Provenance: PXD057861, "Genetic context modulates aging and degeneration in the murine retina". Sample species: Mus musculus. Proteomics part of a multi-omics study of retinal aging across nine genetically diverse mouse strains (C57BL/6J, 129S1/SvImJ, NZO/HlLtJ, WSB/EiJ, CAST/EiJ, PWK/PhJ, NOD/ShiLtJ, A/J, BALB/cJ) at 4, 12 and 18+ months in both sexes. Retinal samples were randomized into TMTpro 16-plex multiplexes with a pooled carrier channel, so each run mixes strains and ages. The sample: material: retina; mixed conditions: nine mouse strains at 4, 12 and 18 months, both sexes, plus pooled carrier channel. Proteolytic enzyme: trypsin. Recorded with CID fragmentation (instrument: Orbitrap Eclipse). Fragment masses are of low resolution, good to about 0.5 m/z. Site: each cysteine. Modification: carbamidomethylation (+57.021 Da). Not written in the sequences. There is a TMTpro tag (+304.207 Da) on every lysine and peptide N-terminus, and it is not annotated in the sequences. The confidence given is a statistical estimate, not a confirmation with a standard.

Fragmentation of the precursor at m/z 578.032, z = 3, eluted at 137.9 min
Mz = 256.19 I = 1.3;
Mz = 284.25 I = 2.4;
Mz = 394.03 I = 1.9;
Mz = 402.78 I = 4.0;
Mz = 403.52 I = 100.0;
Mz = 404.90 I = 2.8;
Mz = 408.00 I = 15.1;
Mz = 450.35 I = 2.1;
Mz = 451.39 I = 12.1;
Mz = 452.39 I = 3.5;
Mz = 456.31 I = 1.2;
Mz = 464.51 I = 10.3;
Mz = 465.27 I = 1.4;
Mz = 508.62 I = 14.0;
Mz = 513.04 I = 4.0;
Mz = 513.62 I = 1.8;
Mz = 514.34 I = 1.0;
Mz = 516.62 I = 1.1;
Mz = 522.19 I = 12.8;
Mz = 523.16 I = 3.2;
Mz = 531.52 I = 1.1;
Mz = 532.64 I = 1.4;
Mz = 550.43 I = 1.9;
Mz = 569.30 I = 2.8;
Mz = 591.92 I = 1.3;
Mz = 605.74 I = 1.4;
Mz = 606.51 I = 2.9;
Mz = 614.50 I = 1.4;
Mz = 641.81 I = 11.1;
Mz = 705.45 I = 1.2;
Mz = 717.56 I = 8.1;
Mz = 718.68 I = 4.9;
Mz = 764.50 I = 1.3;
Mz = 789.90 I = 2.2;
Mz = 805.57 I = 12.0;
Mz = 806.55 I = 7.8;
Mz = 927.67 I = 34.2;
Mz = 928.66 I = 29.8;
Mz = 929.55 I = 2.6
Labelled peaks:
403.52  y4^2+
408.00  b4^2+
451.39  y1
452.39  y1 13C
464.51  b5^2+
508.62  y6^2+
513.04  b6^2+
641.81  b8^2+
717.56  b3
718.68  b3 13C
805.57  y4
806.55  y4 13C
927.67  b5
Top hit: LLWPLPWAK
Probability: 99%
Modified residues: only the fixed ones
Elemental formula: C75[13C]14H136N14[15N]4O16
Monoisotopic mass: 1731.0733 Da
Explained intensity: 73%
Neutral mass: 1731.074 Da
Order not shown by the fragments: L1-W3, W7-A8